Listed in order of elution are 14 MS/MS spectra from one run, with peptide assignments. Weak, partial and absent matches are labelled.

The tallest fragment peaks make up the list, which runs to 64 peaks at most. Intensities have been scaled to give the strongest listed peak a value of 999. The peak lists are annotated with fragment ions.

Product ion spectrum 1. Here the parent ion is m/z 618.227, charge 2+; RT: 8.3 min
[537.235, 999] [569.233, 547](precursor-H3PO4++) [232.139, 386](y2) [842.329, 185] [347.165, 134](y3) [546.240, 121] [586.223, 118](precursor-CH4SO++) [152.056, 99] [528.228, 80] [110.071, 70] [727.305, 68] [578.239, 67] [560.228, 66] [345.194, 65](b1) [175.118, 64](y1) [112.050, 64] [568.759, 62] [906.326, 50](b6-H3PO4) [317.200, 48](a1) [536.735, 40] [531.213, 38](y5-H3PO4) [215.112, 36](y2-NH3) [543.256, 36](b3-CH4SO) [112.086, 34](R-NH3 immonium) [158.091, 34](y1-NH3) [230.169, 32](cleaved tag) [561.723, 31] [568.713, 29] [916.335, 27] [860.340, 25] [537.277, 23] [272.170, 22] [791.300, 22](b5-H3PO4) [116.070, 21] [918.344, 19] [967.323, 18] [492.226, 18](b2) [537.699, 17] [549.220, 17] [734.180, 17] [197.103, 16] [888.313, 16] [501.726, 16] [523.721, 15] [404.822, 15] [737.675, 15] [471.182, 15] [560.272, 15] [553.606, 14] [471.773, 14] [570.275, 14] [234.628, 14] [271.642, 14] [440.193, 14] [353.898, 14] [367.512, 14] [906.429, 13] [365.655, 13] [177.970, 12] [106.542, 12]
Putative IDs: {"(+229.16)-DM(+15.99)DS(+79.97)DDGR": "fairly confident"}

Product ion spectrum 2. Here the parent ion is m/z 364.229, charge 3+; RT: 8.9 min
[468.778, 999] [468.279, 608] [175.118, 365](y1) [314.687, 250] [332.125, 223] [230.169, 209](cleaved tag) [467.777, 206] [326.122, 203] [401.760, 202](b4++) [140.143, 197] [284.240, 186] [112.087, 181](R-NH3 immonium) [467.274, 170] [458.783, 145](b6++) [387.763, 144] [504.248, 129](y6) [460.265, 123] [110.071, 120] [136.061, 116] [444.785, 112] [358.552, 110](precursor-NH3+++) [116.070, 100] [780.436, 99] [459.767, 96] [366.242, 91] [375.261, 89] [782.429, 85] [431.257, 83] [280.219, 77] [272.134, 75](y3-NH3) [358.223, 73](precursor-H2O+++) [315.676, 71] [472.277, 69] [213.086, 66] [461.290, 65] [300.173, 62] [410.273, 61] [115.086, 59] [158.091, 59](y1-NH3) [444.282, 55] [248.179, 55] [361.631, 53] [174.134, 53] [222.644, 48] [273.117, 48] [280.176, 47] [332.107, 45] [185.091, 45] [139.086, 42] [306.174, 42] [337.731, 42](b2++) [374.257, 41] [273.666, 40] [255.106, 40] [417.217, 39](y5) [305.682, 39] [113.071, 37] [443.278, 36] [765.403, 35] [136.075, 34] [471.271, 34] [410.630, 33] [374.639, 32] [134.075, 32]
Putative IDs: {"(+229.16)-K(+229.16)SAGGGR": "tentative"}

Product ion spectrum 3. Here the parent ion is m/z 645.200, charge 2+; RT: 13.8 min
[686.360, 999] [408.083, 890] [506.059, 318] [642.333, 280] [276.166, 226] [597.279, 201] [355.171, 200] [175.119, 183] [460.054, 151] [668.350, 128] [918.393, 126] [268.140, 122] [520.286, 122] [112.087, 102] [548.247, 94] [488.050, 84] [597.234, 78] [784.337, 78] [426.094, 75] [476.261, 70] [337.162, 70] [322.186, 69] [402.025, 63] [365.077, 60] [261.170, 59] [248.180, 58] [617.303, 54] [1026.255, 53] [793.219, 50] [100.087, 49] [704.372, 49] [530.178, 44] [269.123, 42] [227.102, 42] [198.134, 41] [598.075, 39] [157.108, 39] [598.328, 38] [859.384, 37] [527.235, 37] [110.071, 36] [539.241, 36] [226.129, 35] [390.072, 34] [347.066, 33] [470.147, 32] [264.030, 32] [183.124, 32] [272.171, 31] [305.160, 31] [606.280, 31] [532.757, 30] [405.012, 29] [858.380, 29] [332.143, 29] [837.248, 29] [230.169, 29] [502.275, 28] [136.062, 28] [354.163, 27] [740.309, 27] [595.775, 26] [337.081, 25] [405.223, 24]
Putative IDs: unassigned

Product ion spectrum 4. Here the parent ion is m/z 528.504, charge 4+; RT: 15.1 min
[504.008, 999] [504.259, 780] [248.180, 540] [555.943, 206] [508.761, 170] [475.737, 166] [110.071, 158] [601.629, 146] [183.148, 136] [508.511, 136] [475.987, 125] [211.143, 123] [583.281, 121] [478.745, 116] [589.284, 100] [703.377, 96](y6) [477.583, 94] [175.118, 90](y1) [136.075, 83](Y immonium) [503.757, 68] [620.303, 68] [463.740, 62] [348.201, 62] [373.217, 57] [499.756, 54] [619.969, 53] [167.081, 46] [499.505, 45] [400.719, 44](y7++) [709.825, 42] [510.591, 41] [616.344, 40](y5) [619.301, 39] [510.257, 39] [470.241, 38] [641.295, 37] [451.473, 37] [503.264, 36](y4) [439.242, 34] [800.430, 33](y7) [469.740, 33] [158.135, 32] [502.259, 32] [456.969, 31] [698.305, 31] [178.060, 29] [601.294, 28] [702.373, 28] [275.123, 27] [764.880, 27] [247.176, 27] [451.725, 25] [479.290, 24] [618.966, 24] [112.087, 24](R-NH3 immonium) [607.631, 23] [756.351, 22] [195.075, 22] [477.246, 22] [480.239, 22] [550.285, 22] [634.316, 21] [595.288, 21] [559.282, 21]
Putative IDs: {"(+229.16)-QMNEYTGEEPSLAEQR": "tentative"}

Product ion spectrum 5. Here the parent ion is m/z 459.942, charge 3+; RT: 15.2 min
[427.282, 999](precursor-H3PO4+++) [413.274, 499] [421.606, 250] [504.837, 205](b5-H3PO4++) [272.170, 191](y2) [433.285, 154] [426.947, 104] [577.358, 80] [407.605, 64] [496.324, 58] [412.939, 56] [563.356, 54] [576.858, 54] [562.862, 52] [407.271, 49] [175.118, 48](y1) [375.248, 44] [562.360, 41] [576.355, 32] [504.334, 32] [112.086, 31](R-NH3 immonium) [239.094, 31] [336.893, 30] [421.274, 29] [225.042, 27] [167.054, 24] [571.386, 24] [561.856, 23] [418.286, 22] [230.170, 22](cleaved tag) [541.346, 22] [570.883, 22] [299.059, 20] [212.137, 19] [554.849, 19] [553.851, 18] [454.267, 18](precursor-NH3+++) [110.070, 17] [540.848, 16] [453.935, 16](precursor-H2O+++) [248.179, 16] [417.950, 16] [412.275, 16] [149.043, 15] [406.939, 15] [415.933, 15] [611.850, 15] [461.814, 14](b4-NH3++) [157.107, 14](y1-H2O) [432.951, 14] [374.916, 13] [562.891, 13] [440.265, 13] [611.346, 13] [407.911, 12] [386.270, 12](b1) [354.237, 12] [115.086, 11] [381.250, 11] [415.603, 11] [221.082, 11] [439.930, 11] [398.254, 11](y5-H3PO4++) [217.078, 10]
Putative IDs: {"(+229.16)-RVPK(+229.16)S(+79.97)PR": "tentative"}

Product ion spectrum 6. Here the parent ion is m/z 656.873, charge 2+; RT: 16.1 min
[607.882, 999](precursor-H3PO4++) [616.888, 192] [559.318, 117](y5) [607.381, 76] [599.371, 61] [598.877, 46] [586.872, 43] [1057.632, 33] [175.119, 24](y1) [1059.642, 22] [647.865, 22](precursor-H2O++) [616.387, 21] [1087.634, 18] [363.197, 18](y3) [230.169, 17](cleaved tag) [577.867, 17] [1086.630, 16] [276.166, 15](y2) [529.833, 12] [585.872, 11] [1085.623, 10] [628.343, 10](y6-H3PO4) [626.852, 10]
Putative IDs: {"(+229.16)-K(+229.16)S(+79.97)PVSTR": "fairly confident"}

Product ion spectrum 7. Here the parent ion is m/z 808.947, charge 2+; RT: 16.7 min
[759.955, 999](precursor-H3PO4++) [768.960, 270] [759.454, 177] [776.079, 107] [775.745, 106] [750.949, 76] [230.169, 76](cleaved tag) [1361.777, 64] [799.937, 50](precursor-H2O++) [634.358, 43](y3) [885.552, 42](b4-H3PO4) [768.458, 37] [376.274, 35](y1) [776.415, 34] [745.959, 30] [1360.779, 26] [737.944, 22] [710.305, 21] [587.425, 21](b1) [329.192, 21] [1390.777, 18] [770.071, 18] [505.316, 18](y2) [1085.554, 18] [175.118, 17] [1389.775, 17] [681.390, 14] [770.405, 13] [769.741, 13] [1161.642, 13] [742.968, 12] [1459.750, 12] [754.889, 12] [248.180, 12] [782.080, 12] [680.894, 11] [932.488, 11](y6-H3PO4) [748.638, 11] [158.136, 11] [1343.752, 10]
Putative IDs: {"(+229.16)-K(+229.16)TNT(+79.97)EEK(+229.16)": "doubtful", "(+229.16)-K(+229.16)T(+79.97)NTEEK(+229.16)": "doubtful"}

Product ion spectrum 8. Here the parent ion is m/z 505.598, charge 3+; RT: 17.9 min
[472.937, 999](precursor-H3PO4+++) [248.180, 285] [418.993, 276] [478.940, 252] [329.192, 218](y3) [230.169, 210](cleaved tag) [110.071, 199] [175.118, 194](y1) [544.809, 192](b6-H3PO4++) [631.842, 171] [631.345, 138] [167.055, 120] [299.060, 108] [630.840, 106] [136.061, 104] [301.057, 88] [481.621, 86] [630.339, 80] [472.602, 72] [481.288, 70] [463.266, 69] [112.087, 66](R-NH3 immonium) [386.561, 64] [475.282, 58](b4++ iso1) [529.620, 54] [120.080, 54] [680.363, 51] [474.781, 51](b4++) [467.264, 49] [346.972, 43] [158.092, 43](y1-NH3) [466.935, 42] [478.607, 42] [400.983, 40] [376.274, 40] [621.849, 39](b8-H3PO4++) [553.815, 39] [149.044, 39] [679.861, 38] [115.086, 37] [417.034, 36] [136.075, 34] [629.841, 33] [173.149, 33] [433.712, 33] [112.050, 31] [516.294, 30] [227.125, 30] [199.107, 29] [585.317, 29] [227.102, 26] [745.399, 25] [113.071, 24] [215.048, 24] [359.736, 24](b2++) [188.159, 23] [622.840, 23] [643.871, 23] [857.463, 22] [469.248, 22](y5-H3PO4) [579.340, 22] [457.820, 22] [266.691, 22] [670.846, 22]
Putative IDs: {"(+229.16)-MK(+229.16)TEAS(+79.97)PGR": "tentative"}

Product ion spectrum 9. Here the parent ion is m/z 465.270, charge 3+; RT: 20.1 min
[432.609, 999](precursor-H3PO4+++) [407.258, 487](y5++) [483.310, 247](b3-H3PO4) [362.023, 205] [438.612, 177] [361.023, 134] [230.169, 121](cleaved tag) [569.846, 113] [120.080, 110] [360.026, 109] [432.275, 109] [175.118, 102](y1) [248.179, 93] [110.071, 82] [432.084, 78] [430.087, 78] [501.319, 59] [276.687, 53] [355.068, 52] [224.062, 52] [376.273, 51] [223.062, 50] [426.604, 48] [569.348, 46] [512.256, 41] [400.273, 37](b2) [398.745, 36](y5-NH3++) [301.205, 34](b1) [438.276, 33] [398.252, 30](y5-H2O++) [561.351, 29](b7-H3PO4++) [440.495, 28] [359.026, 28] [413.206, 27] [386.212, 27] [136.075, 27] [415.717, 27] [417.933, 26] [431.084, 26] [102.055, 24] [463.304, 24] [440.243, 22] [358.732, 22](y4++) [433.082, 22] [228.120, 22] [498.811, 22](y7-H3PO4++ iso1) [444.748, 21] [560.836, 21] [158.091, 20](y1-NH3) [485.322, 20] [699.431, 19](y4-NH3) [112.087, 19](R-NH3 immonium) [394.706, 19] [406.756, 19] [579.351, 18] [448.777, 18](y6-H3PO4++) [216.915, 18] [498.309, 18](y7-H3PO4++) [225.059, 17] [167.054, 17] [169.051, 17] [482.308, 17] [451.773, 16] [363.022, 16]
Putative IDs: {"(+229.16)-AVT(+79.97)PPSK(+229.16)R": "leaning"}

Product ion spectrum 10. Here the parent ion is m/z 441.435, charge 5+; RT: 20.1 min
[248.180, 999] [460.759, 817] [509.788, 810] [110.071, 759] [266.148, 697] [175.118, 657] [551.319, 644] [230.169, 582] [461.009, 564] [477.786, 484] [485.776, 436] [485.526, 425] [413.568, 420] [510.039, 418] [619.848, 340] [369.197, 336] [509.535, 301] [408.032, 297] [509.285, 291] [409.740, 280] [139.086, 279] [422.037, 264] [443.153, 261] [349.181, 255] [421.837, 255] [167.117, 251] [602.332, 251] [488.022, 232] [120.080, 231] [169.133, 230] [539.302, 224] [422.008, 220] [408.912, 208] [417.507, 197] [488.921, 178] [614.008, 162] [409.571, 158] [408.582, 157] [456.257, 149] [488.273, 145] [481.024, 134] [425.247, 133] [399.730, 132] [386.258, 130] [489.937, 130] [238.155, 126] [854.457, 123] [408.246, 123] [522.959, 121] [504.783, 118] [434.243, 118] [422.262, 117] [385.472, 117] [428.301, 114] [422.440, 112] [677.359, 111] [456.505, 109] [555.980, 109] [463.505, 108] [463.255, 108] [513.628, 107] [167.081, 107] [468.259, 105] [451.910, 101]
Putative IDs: unassigned

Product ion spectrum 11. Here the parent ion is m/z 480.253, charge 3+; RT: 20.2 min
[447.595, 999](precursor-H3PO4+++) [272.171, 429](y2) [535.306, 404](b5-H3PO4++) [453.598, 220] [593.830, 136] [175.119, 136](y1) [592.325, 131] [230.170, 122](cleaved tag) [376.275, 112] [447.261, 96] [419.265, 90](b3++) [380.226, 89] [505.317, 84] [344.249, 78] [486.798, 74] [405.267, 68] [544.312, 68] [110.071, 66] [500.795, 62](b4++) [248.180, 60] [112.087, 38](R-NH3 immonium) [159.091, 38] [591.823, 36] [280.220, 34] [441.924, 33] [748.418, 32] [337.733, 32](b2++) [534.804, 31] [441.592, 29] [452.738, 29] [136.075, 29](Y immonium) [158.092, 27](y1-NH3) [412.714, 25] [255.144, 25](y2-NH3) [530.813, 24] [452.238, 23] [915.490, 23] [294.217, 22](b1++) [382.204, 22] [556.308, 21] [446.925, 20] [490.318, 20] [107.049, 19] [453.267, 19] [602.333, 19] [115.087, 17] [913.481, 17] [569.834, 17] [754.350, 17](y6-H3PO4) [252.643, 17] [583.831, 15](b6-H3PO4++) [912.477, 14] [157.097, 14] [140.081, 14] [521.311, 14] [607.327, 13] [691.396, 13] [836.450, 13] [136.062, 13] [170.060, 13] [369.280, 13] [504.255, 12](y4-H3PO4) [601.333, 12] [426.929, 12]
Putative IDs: {"(+229.16)-K(+229.16)SYYS(+79.97)PR": "leaning"}

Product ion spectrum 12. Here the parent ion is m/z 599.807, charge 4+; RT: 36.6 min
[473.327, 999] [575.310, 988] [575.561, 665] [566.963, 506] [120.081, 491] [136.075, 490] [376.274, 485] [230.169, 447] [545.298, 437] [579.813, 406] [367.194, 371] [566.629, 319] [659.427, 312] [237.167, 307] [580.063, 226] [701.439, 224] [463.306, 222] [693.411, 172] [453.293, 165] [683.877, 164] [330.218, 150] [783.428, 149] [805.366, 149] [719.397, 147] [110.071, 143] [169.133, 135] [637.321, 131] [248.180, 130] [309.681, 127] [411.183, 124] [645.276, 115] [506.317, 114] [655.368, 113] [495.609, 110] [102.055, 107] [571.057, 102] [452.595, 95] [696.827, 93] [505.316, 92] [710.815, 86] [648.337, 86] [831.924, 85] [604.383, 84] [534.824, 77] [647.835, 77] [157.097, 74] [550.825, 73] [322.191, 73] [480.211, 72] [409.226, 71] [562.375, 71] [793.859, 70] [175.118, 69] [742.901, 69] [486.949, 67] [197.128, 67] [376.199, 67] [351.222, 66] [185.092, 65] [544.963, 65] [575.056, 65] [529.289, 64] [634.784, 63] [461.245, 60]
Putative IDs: no reliable match

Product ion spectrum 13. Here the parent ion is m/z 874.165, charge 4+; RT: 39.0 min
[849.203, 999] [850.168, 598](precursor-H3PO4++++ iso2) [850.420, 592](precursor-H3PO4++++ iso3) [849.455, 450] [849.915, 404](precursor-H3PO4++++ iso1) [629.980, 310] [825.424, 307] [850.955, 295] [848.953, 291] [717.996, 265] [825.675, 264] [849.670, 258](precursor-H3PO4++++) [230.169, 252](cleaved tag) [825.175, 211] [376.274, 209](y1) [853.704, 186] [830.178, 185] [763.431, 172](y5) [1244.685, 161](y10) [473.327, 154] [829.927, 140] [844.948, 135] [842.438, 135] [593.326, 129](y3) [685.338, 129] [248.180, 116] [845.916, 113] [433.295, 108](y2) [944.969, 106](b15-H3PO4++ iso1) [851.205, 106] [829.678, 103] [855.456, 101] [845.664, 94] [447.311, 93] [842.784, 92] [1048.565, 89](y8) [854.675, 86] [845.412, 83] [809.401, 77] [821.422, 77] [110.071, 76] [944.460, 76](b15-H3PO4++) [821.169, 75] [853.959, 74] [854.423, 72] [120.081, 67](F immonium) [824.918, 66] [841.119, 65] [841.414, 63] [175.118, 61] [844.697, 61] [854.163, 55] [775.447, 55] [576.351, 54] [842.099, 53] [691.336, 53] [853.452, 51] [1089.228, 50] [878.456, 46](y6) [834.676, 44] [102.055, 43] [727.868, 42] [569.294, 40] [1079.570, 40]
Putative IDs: {"(+229.16)-IDRPPSC(+57.02)TGSTFRNS(+79.97)PS(+79.97)PVGLDGIC(+57.02)GK(+229.16)": "tentative", "(+229.16)-IDRPPS(+79.97)C(+57.02)TGSTFRNSPS(+79.97)PVGLDGIC(+57.02)GK(+229.16)": "doubtful", "(+229.16)-IDRPPSC(+57.02)TGS(+79.97)TFRNSPS(+79.97)PVGLDGIC(+57.02)GK(+229.16)": "doubtful", "(+229.16)-IDRPPSC(+57.02)T(+79.97)GSTFRNSPS(+79.97)PVGLDGIC(+57.02)GK(+229.16)": "doubtful"}

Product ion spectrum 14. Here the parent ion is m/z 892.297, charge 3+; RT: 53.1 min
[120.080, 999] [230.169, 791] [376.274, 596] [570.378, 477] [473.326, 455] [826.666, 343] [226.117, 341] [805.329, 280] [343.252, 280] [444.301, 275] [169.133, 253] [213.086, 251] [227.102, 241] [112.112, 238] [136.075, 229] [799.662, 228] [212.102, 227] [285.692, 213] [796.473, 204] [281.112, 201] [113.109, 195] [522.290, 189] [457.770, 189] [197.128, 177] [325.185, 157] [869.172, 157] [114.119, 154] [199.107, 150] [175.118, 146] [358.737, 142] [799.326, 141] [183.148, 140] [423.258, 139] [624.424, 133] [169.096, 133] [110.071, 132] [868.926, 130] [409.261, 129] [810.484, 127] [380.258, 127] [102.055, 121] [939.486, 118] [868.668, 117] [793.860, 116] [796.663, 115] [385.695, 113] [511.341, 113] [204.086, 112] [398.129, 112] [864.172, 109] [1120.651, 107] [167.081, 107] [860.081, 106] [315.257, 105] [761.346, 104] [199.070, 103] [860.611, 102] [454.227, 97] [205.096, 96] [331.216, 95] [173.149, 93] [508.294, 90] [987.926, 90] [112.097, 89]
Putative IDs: none found

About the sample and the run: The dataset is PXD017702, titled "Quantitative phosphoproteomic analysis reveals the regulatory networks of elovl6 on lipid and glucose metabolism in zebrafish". The sample under study is from Danio rerio. The study asks how loss of the fatty acid elongase elovl6 rewires lipid and glucose metabolism in zebrafish liver. Livers of wild-type and elovl6 knockout fish (three fish pooled per sample, three samples per genotype) were analysed by transcriptomics, TMT proteomics and TMT phosphoproteomics. These runs are high-pH fractions of one TMT-labelled, phosphopeptide-enriched pool holding both genotypes. Sample details: material: liver; extract: IMAC phosphopeptide enrichment; tmt mix: wild type and elovl6 knockout livers. The peptides come from proteins digested with trypsin. These are HCD spectra acquired on Q Exactive Plus.